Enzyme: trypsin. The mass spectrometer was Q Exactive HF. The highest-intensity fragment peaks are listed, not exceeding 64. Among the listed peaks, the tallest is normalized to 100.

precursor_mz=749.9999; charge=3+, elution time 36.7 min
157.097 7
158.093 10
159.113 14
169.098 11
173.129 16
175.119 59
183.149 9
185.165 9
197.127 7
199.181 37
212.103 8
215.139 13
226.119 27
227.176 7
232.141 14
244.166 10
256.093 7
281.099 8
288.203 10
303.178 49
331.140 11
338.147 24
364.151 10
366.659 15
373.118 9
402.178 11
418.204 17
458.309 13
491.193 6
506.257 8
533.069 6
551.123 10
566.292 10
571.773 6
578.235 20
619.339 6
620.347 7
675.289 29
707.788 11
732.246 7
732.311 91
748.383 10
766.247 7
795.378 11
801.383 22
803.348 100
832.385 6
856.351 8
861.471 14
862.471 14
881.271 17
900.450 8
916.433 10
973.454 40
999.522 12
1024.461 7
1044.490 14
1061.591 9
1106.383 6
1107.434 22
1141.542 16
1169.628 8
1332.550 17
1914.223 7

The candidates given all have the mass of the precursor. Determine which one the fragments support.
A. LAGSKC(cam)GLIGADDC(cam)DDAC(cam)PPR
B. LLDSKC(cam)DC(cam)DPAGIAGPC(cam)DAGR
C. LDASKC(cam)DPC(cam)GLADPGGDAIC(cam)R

B

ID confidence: 99%
Annotation:
158.093  y1-NH3
169.098  internal-PA
175.119  y1
199.181  a2
226.119  internal-PAG
227.176  b2
232.141  y2
303.178  y3
338.147  y6++
366.659  y7++
373.118  internal-C(cam)DP
402.178  y8++
418.204  y4
491.193  internal-DSKC(cam)
551.123  internal-C(cam)DC(cam)D
578.235  y5
675.289  y6
732.311  y7
803.348  y8
832.385  b7
916.433  y9
973.454  y10
1044.490  y11
1141.542  y12
1332.550  b12